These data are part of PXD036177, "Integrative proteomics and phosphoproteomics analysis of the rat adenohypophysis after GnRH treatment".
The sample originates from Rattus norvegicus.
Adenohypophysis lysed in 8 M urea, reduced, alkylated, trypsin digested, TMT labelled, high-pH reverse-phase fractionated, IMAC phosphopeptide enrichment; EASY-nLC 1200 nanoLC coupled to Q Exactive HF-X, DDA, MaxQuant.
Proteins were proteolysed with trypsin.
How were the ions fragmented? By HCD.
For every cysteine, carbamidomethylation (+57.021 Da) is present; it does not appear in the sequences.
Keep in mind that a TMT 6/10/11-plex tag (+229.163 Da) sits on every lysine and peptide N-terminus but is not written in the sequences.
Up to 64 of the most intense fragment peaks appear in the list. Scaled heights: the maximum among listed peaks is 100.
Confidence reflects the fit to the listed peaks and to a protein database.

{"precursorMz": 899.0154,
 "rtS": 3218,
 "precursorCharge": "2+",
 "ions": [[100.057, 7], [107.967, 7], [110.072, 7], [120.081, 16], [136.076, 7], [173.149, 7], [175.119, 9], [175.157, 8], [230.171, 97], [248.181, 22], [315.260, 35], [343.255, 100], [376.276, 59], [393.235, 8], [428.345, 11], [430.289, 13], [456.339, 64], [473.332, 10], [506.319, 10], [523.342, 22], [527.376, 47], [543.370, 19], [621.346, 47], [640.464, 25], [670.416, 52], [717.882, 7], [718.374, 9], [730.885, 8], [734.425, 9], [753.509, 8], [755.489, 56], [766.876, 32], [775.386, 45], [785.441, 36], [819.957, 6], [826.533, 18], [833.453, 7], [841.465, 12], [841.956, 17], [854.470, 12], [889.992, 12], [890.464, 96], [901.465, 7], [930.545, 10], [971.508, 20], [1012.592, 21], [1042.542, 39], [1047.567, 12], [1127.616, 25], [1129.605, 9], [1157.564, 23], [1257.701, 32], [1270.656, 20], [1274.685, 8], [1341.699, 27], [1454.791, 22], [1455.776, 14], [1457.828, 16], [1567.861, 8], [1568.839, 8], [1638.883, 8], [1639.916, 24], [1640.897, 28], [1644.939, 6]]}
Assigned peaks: 343.26 b1, 230.17 tag ion, 456.34 b2, 376.28 y1, 755.49 b5, 670.42 y3, 527.38 b3, 1042.54 y7, 785.44 y4, 315.26 a1, 1341.70 y10, 640.46 b4, 1127.62 b9, 1157.56 y8, 523.34 y2, 1454.79 y11, 1012.59 b8, 971.51 y6, 1270.66 y9, 826.53 b6, 120.08 Imm-F, 428.35 a2, 506.32 y2-NH3, 1274.69 b10
Ranking:
#1 LIALDAADDFFK [99%]
Molecular formula: C79[13C]8H135N15[15N]2O23; Precursor mass error: +2.0 ppm; Cleavages seen: 10 of 11; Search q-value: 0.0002; Organism: Rattus norvegicus